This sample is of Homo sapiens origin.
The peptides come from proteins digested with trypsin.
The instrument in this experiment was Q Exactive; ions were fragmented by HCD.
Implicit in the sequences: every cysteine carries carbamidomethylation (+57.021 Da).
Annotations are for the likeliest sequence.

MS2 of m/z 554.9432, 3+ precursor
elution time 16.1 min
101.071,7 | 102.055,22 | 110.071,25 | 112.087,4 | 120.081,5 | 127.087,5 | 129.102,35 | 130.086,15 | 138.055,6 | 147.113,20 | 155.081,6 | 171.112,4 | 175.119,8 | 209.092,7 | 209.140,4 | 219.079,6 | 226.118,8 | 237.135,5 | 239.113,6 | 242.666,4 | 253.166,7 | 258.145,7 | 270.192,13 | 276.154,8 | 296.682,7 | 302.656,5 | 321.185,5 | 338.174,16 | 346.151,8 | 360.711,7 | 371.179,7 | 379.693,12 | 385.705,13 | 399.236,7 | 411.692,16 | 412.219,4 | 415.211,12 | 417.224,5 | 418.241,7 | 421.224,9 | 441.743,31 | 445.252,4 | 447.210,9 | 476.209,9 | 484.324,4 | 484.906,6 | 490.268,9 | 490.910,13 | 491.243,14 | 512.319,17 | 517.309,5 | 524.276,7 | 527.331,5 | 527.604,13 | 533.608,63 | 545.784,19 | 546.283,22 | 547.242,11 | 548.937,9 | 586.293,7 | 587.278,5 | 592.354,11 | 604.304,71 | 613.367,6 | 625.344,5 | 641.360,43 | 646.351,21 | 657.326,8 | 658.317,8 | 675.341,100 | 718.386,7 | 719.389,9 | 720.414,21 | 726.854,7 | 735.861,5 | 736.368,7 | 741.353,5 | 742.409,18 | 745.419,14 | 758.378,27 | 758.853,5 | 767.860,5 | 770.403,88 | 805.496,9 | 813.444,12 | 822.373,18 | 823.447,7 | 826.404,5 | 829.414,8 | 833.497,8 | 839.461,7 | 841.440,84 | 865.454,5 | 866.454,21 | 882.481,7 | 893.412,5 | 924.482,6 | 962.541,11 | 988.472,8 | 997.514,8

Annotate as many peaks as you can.
147.113 y1
418.241 y3
604.304 y5
302.656 y5²⁺
675.341 y6
338.174 y6²⁺
822.373 y7
411.692 y7²⁺
893.412 y8
447.210 y8²⁺
270.192 b2
399.236 b3
512.319 b4
641.360 b5
321.185 b5²⁺
770.403 b6
385.705 b6²⁺
841.440 b7
421.224 b7²⁺
988.472 b8
758.853 b13²⁺
129.102 y1-H2O
130.086 y1-NH3
586.293 y5-H2O
587.278 y5-NH3
657.326 y6-H2O
658.317 y6-NH3
758.378 y7-CH4SO
379.693 y7-CH4SO²⁺
829.414 y8-CH4SO
415.211 y8-CH4SO²⁺
253.166 b2-NH3
127.087 b2-NH3²⁺
412.219 b7-H2O²⁺
924.482 b8-CH4SO
484.324 a4
613.367 a5
813.444 a7
533.608 precursor-CH4SO³⁺
548.937 precursor-H2O³⁺
219.079 int. AM(ox)
102.055 Imm-E
112.087 Imm-R-NH3

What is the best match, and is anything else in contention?
- IRELEEAM(ox)AGERDK (99%)
Probably mixed in: RLPPQQIEK, charge 2, m/z 554.83; its peaks: y2 276.154, b5 592.354, b6 720.414, y6 742.409, b7 833.497, y7 839.461, b8 962.541